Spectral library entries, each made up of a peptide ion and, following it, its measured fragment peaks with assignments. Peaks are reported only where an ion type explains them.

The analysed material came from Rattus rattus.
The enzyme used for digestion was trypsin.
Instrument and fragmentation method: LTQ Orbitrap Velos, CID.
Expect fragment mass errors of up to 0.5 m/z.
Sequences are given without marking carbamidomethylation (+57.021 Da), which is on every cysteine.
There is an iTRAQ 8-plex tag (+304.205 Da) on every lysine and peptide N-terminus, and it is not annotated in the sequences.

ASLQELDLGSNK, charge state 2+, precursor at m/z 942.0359
#1 376.34 : 26 b1
#2 445.32 : 9 b2-H2O
#3 451.37 : 15 y1
#4 463.38 : 9 b2
#5 548.40 : 9 a3 or y2-NH3
#6 558.35 : 11 b3-H2O
#7 565.42 : 8 y2
#8 576.50 : 14 b3
#9 652.45 : 11 y3
#10 704.52 : 32 b4
#11 705.58 : 8 b4 isotope
#12 709.52 : 38 y4
#13 710.51 : 7 y4 isotope
#14 804.60 : 6 y5-H2O
#15 805.61 : 11 a5 or y5-NH3
#16 815.49 : 6 b5-H2O
#17 822.62 : 82 y5
#18 823.58 : 18 y5 isotope
#19 833.58 : 47 b5
#20 834.64 : 12 b5 isotope
#21 946.64 : 16 b6
#22 947.65 : 7 b6 isotope
#23 1043.60 : 9 b7-H2O
#24 1050.67 : 25 y7
#25 1051.65 : 10 y7 isotope
#26 1061.67 : 100 b7
#27 1062.67 : 46 b7 isotope
#28 1174.69 : 34 b8
#29 1175.64 : 12 b8 isotope
#30 1179.70 : 19 y8
#31 1180.61 : 8 y8 isotope
#32 1231.69 : 16 b9
#33 1232.67 : 7 b9 isotope
#34 1300.73 : 7 b10-H2O
#35 1307.67 : 17 y9
#36 1318.80 : 8 b10
#37 1432.76 : 14 b11
#38 1433.77 : 10 b11 isotope
#39 1507.85 : 35 y11
#40 1508.84 : 16 y11 isotope
P(correct): 99%

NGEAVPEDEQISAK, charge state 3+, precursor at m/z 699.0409
#1 451.38 : 22 y1
#2 452.36 : 3 y1 isotope
#3 522.38 : 18 y2
#4 523.39 : 3 y2 isotope
#5 591.43 : 2 y3-H2O
#6 605.36 : 4 b3
#7 609.44 : 58 y3
#8 610.44 : 9 y3 isotope
#9 661.09 : 34 y9 2+
#10 722.47 : 15 y4
#11 723.53 : 3 y4 isotope
#12 744.14 : 51 b11 2+
#13 775.48 : 100 b5
#14 776.46 : 23 b5 isotope
#15 778.41 : 2 b12-H2O 2+
#16 787.66 : 6 b12 2+
#17 814.12 : 6 b13-H2O 2+
#18 850.58 : 2 y5
#19 1001.61 : 2 b7
#20 1116.59 : 1 b8
#21 1245.52 : 3 b9
#22 1373.57 : 3 b10
#23 1374.56 : 1 b10 isotope
P(correct): 99%